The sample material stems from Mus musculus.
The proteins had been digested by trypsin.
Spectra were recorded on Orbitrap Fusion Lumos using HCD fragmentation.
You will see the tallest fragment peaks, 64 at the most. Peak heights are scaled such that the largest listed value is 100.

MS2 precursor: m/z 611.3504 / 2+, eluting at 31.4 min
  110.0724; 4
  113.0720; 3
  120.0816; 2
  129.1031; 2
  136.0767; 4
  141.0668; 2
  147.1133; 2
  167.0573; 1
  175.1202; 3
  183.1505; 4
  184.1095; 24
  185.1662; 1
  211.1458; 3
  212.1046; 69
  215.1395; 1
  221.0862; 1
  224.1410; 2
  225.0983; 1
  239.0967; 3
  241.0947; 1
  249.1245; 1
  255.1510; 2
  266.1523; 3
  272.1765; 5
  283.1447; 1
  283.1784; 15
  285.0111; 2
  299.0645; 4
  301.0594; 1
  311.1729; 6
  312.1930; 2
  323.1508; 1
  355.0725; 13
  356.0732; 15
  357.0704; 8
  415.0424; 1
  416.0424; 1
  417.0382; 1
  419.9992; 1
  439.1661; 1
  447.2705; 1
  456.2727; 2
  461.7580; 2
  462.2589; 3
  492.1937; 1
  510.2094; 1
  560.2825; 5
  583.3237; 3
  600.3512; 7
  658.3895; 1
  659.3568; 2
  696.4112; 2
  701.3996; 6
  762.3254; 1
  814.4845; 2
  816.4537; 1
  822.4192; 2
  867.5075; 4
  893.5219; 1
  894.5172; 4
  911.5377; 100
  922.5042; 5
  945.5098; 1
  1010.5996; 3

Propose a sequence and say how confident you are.
(+26)-NAVPITPTLNR
Confidence: very likely

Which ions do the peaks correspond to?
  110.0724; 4 n/a
  113.0720; 3 a1
  120.0816; 2 n/a
  129.1031; 2 n/a
  136.0767; 4 n/a
  141.0668; 2 b1
  147.1133; 2 n/a
  167.0573; 1 n/a
  175.1202; 3 y1
  183.1505; 4 internal PI-CO
  184.1095; 24 a2
  185.1662; 1 n/a
  211.1458; 3 internal PI
  212.1046; 69 b2
  215.1395; 1 internal IT
  221.0862; 1 n/a
  224.1410; 2 n/a
  225.0983; 1 n/a
  239.0967; 3 n/a
  241.0947; 1 n/a
  249.1245; 1 n/a
  255.1510; 2 n/a
  266.1523; 3 n/a
  272.1765; 5 n/a
  283.1447; 1 n/a
  283.1784; 15 a3
  285.0111; 2 n/a
  299.0645; 4 n/a
  301.0594; 1 n/a
  311.1729; 6 b3
  312.1930; 2 internal PIT
  323.1508; 1 n/a
  355.0725; 13 n/a
  356.0732; 15 n/a
  357.0704; 8 n/a
  415.0424; 1 n/a
  416.0424; 1 n/a
  417.0382; 1 n/a
  419.9992; 1 n/a
  439.1661; 1 n/a
  447.2705; 1 y8-H2O++
  456.2727; 2 y8++
  461.7580; 2 n/a
  462.2589; 3 n/a
  492.1937; 1 n/a
  510.2094; 1 n/a
  560.2825; 5 n/a
  583.3237; 3 y5-NH3
  600.3512; 7 y5
  658.3895; 1 n/a
  659.3568; 2 n/a
  696.4112; 2 n/a
  701.3996; 6 y6
  762.3254; 1 n/a
  814.4845; 2 y7
  816.4537; 1 n/a
  822.4192; 2 n/a
  867.5075; 4 n/a
  893.5219; 1 y8-H2O
  894.5172; 4 y8-NH3
  911.5377; 100 y8
  922.5042; 5 n/a
  945.5098; 1 n/a
  1010.5996; 3 y9